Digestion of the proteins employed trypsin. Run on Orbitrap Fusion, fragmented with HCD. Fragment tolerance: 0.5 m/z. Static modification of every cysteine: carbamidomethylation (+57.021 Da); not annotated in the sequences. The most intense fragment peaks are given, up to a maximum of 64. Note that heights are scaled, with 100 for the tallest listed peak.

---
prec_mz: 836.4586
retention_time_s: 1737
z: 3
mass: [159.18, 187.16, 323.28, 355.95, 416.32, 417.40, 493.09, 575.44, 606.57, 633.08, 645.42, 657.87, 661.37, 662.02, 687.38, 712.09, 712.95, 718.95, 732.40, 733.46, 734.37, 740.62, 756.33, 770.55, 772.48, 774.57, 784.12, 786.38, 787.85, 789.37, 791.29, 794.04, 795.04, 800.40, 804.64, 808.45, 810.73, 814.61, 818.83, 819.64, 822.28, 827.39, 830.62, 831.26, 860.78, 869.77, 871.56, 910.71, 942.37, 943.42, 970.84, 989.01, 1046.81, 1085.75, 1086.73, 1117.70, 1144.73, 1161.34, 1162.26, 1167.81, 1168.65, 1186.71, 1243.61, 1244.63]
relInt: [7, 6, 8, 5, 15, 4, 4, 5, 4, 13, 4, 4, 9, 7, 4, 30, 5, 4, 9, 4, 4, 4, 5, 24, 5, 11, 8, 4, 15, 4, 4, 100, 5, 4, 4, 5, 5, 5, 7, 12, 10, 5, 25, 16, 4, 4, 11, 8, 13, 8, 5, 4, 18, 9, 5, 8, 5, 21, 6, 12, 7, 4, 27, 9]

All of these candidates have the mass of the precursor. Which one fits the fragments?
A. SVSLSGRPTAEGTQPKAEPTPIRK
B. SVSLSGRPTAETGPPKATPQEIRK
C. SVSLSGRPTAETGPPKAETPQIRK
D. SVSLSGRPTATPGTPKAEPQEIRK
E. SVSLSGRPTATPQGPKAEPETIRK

The answer is B. Matched b and y ions stand at 15 for A, 22 for B, 20 for C, 14 for D and 14 for E.

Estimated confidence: very high
Annotated peaks: 159.18 (a2), 187.16 (b2), 416.32 (y3), 417.40 (y3 iso1), 633.08 (y11²⁺), 661.37 (y12²⁺), 687.38 (b7), 712.09 (y13²⁺), 770.55 (y6), 774.57 (b16-H2O²⁺ or y22³⁺), 787.85 (b23³⁺), 830.62 (prec-H2O³⁺), 869.77 (b18²⁺), 871.56 (y7), 942.37 (y8), 943.42 (y8 iso1), 989.01 (y18²⁺), 1046.81 (b21²⁺), 1085.75 (b11), 1086.73 (b11 iso1), 1117.70 (y21²⁺), 1161.34 (y22²⁺), 1167.81 (y10), 1186.71 (b12), 1243.61 (b13), 1244.63 (b13 iso1)